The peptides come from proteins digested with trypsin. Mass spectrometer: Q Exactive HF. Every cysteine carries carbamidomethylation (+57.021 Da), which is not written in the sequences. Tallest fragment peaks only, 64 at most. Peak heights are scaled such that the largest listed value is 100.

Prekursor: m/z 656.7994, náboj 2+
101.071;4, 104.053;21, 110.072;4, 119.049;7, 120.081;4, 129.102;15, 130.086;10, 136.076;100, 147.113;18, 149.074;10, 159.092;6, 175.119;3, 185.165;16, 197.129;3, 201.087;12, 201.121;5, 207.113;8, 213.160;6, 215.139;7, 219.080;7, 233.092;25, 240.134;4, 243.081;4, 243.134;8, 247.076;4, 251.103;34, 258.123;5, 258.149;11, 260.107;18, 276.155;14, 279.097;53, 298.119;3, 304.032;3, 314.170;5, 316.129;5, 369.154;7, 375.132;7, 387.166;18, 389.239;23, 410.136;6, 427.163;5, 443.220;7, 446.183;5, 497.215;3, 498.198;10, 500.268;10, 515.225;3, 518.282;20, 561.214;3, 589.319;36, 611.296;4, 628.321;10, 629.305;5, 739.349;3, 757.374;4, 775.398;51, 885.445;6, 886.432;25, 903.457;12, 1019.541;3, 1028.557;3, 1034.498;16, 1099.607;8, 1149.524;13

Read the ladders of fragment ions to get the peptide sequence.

The uncharged mass of the precursor at m/z 656.7994 (2+) is 1311.584 Da.

y ions in order from the C-terminus, measured from water plus a proton (19.018):
y1 147.113: +128.095 = K
y2 276.155: +129.042 = E
y3 389.239: +113.084 = L/I
y4 518.282: +129.043 = E
y5 589.319: +71.037 = A
y6 775.398: +186.079 = W
y7 903.457: +128.059 = Q
y8 1034.498: +131.041 = M
y9 1149.524: +115.026 = D
Last y ion to whole peptide (MH+): 163.07 = Y

From a start of one proton (1.007), the b ions read from the N-terminal end:
b2 279.097: +278.090 = a mass that would fit D + Y, or F + M, or M + M(+15.99)
b3 410.136: +131.039 = M

Peptide: YDMQWAELEK | calculated mass: 1311.581 Da. The masses do not tell L from I, so that choice is not read from the ladders.

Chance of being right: 0.99
Annotation: 101.071 is immonium Q, 104.053 is immonium M, 129.102 is y1-H2O, 130.086 is y1-NH3, 136.076 is immonium Y, 147.113 is y1, 159.092 is immonium W, 201.087 is internal AE, 215.139 is internal EL-CO, 219.080 is internal DM-CO, 243.134 is internal EL, 247.076 is internal DM, 251.103 is a2, 258.123 is internal WA, 260.107 is internal MQ, 276.155 is y2, 279.097 is b2, 314.170 is internal AEL, 369.154 is internal WAE-H2O, 375.132 is internal DMQ, 387.166 is internal WAE, 389.239 is y3, 410.136 is b3, 446.183 is internal MQW, 500.268 is y4-H2O, 515.225 is internal QWAE, 518.282 is y4, 561.214 is internal DMQW, 589.319 is y5, 775.398 is y6, 885.445 is y7-H2O, 886.432 is y7-NH3, 903.457 is y7, 1034.498 is y8, 1149.524 is y9